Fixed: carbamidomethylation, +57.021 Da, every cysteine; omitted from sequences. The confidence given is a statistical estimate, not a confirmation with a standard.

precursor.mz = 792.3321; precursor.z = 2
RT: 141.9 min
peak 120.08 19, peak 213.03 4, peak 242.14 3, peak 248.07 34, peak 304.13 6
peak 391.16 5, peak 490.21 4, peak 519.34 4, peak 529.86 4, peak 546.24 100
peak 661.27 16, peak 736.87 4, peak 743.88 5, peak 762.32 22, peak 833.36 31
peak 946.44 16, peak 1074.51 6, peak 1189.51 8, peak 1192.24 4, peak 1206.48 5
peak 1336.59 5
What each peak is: y4 546.24, y5 +D 661.27, y6 +T 762.32, y7 +A 833.36, y8 +L 946.44, y9 +Q 1074.51, y10 +D 1189.51, y11 +F 1336.59, b2 +SC 248.07, internal FDQ 391.16, imm(F) 120.08
First choice: SCFDQLATDPNCR (99%)
Modifications: only the fixed ones
Formula: C63H98N20O24S2
Error: -0.5 ppm
Intensity explained: 86%
Cleavages seen: 8 of 12
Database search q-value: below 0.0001
From protein: Delta(3,5)-Delta(2,4)-dienoyl-CoA isomerase, mitochondrial (TRIADDRAFT_19479, B3RJF0)
Precursor neutral mass: 1582.650 Da
Order not shown by the fragments: S1-C2, P10-R13

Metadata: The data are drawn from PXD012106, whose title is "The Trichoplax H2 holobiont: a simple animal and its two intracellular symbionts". The analysed material came from Trichoplax sp. H2. Protease used: trypsin. Measured on Q Exactive (HCD).